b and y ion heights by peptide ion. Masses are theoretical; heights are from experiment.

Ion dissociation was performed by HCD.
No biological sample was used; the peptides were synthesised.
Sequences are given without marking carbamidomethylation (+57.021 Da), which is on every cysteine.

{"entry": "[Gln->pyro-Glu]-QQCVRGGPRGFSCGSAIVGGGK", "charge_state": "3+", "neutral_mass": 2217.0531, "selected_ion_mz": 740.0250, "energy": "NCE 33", "mz_array": [147.113, 204.134, 240.098, 261.156, 318.177, 400.129, 417.246, 511.751, 530.330, 601.367, 657.312, 745.420, 765.838, 769.341, 782.388, 809.354, 844.873, 901.415, 905.451, 950.949, 979.460, 992.483, 1007.970, 1022.495, 1036.481], "intensity_array": [41, 43, 9, 54, 100, 15, 48, 9, 7, 4, 11, 8, 10, 4, 12, 27, 95, 84, 6, 30, 27, 8, 32, 18, 19], "ion": ["y1", "y2", "b2", "y3", "y4", "b3", "y5", "b9^2", "y6", "y7", "b12^2", "y9", "b14^2", "b7", "y17^2", "b15^2", "b16^2", "b17^2", "y10", "b18^2", "b19^2", "y11", "b20^2", "b9", "b21^2"]}

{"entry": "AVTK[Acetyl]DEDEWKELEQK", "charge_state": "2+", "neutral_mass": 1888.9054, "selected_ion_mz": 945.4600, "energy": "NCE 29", "mz_array": [147.113, 171.113, 272.160, 275.171, 404.214, 442.266, 517.298, 557.293, 646.341, 686.336, 687.315, 724.831, 774.436, 801.362, 809.883, 860.407, 909.941, 930.405, 960.515, 1089.557, 1116.484, 1204.584, 1333.627, 1373.622, 1448.654, 1486.706, 1615.749, 1618.760, 1719.807], "intensity_array": [9, 20, 21, 22, 11, 2, 19, 8, 23, 7, 2, 2, 20, 10, 27, 100, 8, 12, 22, 15, 5, 16, 19, 9, 35, 7, 9, 7, 9], "ion": ["y1", "b2", "b3", "y2", "y3", "b4", "y4", "b5", "y5", "b6", "b11^2", "y11^2", "y6", "b7", "y12^2", "y13^2", "y14^2", "b8", "y7", "y8", "b9", "y9", "y10", "b11", "y11", "b12", "b13", "y12", "y13"]}

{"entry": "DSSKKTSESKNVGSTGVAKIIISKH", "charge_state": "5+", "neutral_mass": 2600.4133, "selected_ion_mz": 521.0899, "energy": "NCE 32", "mz_array": [156.077, 203.066, 242.648, 284.172, 299.190, 324.172, 336.890, 355.732, 371.204, 389.580, 419.779, 431.221, 432.209, 450.228, 455.298, 484.288, 504.832, 531.929, 533.343, 539.772, 546.288, 564.951, 580.344, 583.866, 596.794, 597.372, 627.382, 631.329, 646.328, 647.336, 652.369, 655.893, 669.023, 674.839, 705.427, 710.456, 718.355, 797.389, 846.924, 863.411, 882.442, 909.588, 946.490], "intensity_array": [100, 5, 1, 6, 6, 1, 1, 6, 19, 2, 3, 2, 1, 3, 6, 29, 2, 2, 15, 9, 6, 2, 2, 9, 9, 26, 9, 3, 5, 2, 2, 15, 6, 6, 2, 11, 4, 15, 8, 2, 11, 3, 3], "ion": ["y1", "b2", "y4^2", "y2", "y5^2", "b6^2", "y9^3", "y6^2", "y3", "y11^3", "y7^2", "b12^3", "b8^2", "b13^3", "y8^2", "y4", "y9^2", "b16^3", "y10^2", "b10^2", "b5", "b17^3", "y17^3", "y11^2", "b11^2", "y5", "y12^2", "b19^3", "b12^2", "b6", "y19^3", "y13^2", "b20^3", "b13^2", "y14^2", "y6", "b14^2", "b16^2", "b17^2", "b8", "b18^2", "y8", "b19^2"]}

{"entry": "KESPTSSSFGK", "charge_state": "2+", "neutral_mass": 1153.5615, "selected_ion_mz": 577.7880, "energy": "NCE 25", "mz_array": [147.113, 204.134, 258.145, 345.177, 405.703, 438.235, 525.267, 713.346, 810.399, 897.431, 951.442, 1008.463, 1026.474], "intensity_array": [9, 17, 14, 22, 4, 3, 7, 3, 43, 100, 13, 13, 85], "ion": ["y1", "y2", "b2", "b3", "y8^2", "y4", "y5", "y7", "y8", "y9", "b9", "b10", "y10"]}

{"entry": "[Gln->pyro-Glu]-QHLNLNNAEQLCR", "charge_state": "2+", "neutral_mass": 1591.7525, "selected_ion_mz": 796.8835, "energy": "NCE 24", "mz_array": [175.119, 249.098, 335.150, 362.182, 448.234, 476.225, 576.292, 589.309, 672.838, 703.352, 705.335, 776.372, 817.395, 888.432, 890.415, 1004.458, 1017.475, 1117.542, 1145.533, 1231.585, 1258.617, 1344.669, 1418.648], "intensity_array": [20, 73, 44, 58, 45, 90, 35, 78, 12, 40, 31, 38, 24, 22, 50, 100, 16, 45, 18, 60, 13, 17, 12], "ion": ["y1", "b2", "y2", "b3", "y3", "b4", "y4", "b5", "y11^2", "b6", "y5", "y6", "b7", "b8", "y7", "y8", "b9", "y9", "b10", "y10", "b11", "y11", "b12"]}

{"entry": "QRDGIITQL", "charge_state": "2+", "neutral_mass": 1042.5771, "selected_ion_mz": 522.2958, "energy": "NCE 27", "mz_array": [132.102, 260.160, 285.167, 285.653, 342.195, 361.208, 392.719, 400.194, 456.749, 474.292, 570.299, 683.383, 784.431, 912.490], "intensity_array": [20, 19, 3, 2, 6, 18, 13, 2, 9, 2, 51, 100, 44, 29], "ion": ["y1", "y2", "b2", "b5^2", "b6^2", "y3", "b7^2", "b3", "b8^2", "y4", "b5", "b6", "b7", "b8"]}